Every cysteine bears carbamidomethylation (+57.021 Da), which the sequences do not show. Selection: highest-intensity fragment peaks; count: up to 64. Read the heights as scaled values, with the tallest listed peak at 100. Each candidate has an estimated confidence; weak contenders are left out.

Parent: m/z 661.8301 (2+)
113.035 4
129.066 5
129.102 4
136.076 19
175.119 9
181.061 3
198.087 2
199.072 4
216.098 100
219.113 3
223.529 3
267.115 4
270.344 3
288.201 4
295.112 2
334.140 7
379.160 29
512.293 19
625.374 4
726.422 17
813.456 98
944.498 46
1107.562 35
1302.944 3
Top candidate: TNYMSTISHLR
P(correct): 99%
Elemental formula: C56H91N17O18S; Calculated mass: 1321.6449 Da; Precursor error: +0.6 ppm; Matched intensity: 92%; Source protein: DNA-directed RNA polymerase subunit beta (rpoB, A0A060HG39); Stretches of unproven order: T1-N2, S8-H9
Fragment ions:
136.08 immonium Y
175.12 y1
198.09 b2-H2O
199.07 b2-NH3
216.10 b2
267.12 int. YM-CO
288.20 y2
295.11 int. YM
379.16 b3
512.29 y4
625.37 y5
726.42 y6
813.46 y7
944.50 y8
1107.56 y9

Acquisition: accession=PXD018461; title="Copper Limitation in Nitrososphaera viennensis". The sample material stems from Nitrososphaera viennensis EN76. Enzyme used for proteolysis: trypsin. Mass spectrometer used: Q Exactive Plus. The software merged each recognised isotope cluster into one peak at charge 1.